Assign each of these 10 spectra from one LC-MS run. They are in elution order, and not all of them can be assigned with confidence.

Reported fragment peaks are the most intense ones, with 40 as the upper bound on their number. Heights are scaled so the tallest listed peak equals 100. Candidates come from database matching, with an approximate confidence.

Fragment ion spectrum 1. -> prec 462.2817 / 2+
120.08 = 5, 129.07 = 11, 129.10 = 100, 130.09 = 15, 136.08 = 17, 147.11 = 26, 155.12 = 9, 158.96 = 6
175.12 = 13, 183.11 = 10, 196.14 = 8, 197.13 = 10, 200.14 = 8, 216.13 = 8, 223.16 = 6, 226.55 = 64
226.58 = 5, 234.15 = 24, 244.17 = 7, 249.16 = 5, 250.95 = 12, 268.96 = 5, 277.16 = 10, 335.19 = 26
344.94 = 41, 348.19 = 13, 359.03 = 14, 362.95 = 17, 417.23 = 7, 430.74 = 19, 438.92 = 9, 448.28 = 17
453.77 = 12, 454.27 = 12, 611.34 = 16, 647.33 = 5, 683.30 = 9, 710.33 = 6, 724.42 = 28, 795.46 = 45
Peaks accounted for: 147.11: y(1) +K; 234.15: y(2) +S; 335.19: y(3) +T; 448.28: y(4) +L; 611.34: y(5) +Y; 724.42: y(6) +L; 795.46: y(7) +A; 200.14: b(2) +KA; 129.10: y(1)-H2O; 130.09: y(1)-NH3; 216.13: y(2)-H2O; 183.11: b(2)-NH3; 453.77: precursor-NH3++; 348.19: int(ALY); 136.08: imm. Y; 454.27: precursor-NH3++ isotope
Ranked matches:
1. KALYLTSK (confidence 99%)
Calculated monoisotopic mass: 922.5488 Da | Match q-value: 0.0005 | Source protein: GroES-like protein (DAEQUDRAFT_729357, A0A165NSC7) | Observed mass: 922.549 Da

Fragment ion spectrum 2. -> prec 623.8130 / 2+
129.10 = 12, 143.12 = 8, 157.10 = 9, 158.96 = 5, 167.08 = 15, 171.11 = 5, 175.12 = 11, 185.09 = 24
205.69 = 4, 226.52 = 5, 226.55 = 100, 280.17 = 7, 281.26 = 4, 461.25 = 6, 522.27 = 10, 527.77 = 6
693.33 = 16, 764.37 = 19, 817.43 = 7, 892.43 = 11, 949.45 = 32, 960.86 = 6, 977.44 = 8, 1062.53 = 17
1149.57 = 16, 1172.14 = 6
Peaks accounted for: 175.12: y(1) +R; 522.27: y(4) +PYS; 693.33: y(6) +GN; 764.37: y(7) +A; 892.43: y(8) +Q; 949.45: y(9) +G; 1062.53: y(10) +L; 1149.57: y(11) +S; 185.09: b(2) +PS; 167.08: b(2)-H2O; 280.17: b(3)-H2O; 157.10: a(2); 143.12: int(LG-CO); 171.11: int(LG)
Ranked matches:
1. PSLGQAGNPYSR (confidence 99%)
Calculated monoisotopic mass: 1245.6102 Da | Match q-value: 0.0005 | Source protein: Linoleate diol synthase (FOMPIDRAFT_99109, S8FQU7) | Observed mass: 1245.611 Da

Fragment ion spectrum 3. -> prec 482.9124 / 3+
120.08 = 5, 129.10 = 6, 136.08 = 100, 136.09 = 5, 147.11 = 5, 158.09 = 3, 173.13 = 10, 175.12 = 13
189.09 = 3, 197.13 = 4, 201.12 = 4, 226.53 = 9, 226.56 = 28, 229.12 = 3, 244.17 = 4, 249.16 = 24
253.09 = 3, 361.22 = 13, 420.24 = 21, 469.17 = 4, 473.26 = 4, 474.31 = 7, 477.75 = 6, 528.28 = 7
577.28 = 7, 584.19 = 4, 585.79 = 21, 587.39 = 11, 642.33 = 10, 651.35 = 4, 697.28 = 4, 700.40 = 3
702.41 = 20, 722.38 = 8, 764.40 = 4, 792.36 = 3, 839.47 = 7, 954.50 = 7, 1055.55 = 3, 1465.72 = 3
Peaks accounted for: no assignments
Ranked matches: no confident match
Observed mass: 1445.715 Da

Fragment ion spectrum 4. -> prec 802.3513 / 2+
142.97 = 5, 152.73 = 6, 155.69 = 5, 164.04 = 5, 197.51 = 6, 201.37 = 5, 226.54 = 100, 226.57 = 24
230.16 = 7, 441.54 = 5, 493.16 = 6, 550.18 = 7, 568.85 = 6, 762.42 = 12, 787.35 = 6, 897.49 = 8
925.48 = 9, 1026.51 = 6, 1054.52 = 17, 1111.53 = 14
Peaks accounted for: 493.16: y(4); 550.18: y(5) +G; 762.42: b(6); 925.48: b(7) +Y; 1054.52: b(8) +E; 1111.53: b(9) +G; 897.49: a(7)
Ranked matches:
1. YRVETLYEGPM[Oxidation]DD (confidence 90%)
Calculated monoisotopic mass: 1602.6872 Da | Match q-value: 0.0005 | Observed mass: 1602.688 Da

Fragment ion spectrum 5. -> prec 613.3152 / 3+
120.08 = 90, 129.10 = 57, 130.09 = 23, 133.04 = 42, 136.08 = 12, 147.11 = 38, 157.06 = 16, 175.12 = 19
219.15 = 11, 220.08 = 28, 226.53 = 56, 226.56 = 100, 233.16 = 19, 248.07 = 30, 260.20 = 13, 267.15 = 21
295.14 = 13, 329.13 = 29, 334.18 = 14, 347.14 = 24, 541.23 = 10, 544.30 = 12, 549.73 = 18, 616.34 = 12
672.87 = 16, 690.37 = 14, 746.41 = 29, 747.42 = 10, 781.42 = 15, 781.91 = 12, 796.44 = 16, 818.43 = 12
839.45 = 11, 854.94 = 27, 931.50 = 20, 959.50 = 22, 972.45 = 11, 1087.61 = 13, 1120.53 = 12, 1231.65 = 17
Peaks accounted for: 147.11: y(1) +K; 260.20: y(2) +I; 959.50: y(8); 1087.61: y(9) +K; 544.30: y(9)++; 1231.65: y(11) +GS; 616.34: y(11)++; 672.87: y(12)++ +L; 746.41: y(13)++ +F; 839.45: y(15)++ +SV; 248.07: b(2) +C[Carbamidomethyl]S; 347.14: b(3) +V; 129.10: y(1)-H2O; 130.09: y(1)-NH3; 329.13: b(3)-H2O; 133.04: a(1); 220.08: a(2); 334.18: int(SVF); 120.08: imm. F
Ranked matches:
1. C[Carbamidomethyl]SVFLGSKEDVQD[Methyl]VIK (confidence 35%)
2. C[Carbamidomethyl]SVFLGSKED[Methyl]VQDVIK (confidence 35%)
3. C[Carbamidomethyl]SVFLGSKE[Methyl]DVQDVIK (confidence 20%)
The doubt is over which residue is modified.
Source protein: Fructose-1,6-bisphosphatase (FOMPIDRAFT_1024556, S8E531) | Observed mass: 1836.924 Da

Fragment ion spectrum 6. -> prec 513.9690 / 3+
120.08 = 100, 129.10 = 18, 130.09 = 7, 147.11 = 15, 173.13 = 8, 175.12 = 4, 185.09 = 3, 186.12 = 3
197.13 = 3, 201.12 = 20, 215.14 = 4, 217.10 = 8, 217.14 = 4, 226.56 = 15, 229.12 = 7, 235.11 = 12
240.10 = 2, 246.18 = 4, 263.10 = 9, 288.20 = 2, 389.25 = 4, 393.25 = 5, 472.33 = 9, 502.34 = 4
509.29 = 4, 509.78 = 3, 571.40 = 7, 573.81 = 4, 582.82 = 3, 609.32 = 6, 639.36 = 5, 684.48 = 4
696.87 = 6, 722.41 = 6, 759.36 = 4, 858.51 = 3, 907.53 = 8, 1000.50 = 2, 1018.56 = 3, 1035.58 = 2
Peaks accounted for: 175.12: y(1) +R; 288.20: y(2) +L; 472.33: y(4) +AI; 571.40: y(5) +V; 684.48: y(6) +L; 759.36: b(7)
Ranked matches:
1. MVAKED[Methyl]APLVAILR (confidence 20%)
2. MVAKE[Methyl]DAPLVAILR (confidence 10%)
3. MVAK[Methyl]EDAPLVAILR (confidence 5%)
The doubt is over which residue is modified.
Observed mass: 1538.885 Da

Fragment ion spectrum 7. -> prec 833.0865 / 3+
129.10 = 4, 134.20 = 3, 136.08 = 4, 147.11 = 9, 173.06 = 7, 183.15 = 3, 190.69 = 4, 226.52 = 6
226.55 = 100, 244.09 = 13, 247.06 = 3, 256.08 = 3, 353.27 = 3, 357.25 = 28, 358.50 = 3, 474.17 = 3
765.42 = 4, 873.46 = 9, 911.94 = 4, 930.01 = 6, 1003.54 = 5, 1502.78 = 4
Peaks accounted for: 147.11: y(1) +K; 357.25: y(3) +PL; 765.42: y(14)++; 873.46: y(16)++ +SQ[Deamidated]; 930.01: y(17)++ +I; 1003.54: y(18)++ +F; 173.06: b(2) +DG; 244.09: b(3) +A; 129.10: y(1)-H2O; 474.17: b(5)-H2O; 136.08: imm. Y
Ranked matches:
1. DGAM[Oxidation]TFISQ[Deamidated]GARPNYQSSLVPLK (confidence 65%)
2. DGAM[Oxidation]TFISQGARPN[Deamidated]YQSSLVPLK (confidence 15%)
3. DGAM[Oxidation]TFISQGARPNYQ[Deamidated]SSLVPLK (confidence 10%)
The doubt is over which residue is modified.
Observed mass: 2496.238 Da

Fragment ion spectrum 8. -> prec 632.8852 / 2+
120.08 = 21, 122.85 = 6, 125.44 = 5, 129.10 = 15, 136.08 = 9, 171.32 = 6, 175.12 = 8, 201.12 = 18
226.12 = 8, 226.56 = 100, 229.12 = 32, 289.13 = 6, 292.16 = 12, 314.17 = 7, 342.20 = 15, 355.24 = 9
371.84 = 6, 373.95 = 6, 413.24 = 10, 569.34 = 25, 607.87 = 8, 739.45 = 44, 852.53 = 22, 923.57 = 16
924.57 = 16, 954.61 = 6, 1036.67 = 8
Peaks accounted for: 175.12: y(1) +R; 569.34: y(5); 739.45: y(7) +GL; 852.53: y(8) +L; 923.57: y(9) +A; 1036.67: y(10) +L; 229.12: b(2) +VE; 342.20: b(3) +L; 413.24: b(4) +A; 201.12: a(2); 314.17: int(ELA); 355.24: int(LALG); 924.57: y(9) isotope
Ranked matches:
1. VELALGLPVTPR (confidence 75%)
Observed mass: 1263.756 Da

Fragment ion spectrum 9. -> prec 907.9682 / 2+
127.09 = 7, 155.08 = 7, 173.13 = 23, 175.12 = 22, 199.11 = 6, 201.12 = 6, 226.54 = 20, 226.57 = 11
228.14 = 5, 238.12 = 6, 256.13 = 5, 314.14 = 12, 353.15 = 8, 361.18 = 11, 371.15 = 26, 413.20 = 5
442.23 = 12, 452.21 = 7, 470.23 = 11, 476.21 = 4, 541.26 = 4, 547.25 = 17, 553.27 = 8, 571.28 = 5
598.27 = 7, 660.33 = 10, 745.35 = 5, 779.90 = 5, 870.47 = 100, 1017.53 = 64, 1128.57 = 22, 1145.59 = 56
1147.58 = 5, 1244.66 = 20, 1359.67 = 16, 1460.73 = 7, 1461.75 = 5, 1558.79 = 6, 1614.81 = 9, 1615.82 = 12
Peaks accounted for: 175.12: y(1) +R; 361.18: y(3) +AD; 476.21: y(4) +D; 547.25: y(5) +A; 660.33: y(6) +I; 870.47: y(8) +PI; 1017.53: y(9) +F; 1145.59: y(10) +Q; 1244.66: y(11) +V; 1359.67: y(12) +D; 1460.73: y(13) +T; 1614.81: y(15) +GP; 201.12: b(2) +TV; 571.28: b(6); 1128.57: y(10)-NH3; 553.27: b(6)-H2O; 173.13: a(2); 127.09: int(GP-CO); 155.08: int(GP); 199.11: int(PT); 228.14: int(VQ); 238.12: int(GPT-H2O); 256.13: int(GPT); 314.14: int(PTD); 371.15: int(GPTD); 413.20: int(PTDV); 541.26: int(PTDVQ); 1615.82: y(15) isotope
Ranked matches:
1. TVGPTDVQFPIIADADR (confidence 99%)
Calculated monoisotopic mass: 1813.9210 Da | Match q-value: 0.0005 | Source protein: Thioredoxin domain-containing protein (FOMPIDRAFT_1025585, S8DRG3) | Observed mass: 1813.922 Da

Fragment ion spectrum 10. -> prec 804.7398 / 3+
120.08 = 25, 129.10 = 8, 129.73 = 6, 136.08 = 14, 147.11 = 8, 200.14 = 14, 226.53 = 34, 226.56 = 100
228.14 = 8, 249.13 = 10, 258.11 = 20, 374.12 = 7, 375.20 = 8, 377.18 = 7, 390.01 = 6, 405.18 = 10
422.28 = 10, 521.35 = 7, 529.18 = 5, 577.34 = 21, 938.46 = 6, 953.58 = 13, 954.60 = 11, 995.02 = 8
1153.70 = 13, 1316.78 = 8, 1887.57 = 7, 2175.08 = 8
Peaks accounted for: 147.11: y(1) +K; 422.28: y(3) +FK; 521.35: y(4) +V; 953.58: y(8); 1153.70: y(10) +SL; 1316.78: y(11) +Y; 938.46: y(16)++; 995.02: y(17)++ +I; 129.10: y(1)-H2O; 258.11: b(3)-H2O; 405.18: b(4)-H2O; 120.08: imm. F; 136.08: imm. Y
Ranked matches:
1. SSTFIADDEEYSLFSVVVFKK via the M+1 peak (confidence 90%)
Calculated monoisotopic mass: 2410.1944 Da | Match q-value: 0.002 | Source protein: V-type proton ATPase subunit C (FOMPIDRAFT_135508, S8EIN5) | Observed mass: 2411.198 Da (M+1 peak)

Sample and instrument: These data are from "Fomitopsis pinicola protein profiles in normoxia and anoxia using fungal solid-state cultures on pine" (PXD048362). Organism: Fomitopsis pinicola. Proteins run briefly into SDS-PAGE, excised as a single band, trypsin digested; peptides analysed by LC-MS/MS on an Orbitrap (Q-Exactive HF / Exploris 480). The proteins underwent trypsin digestion. Note that the instrument was Orbitrap Exploris 480.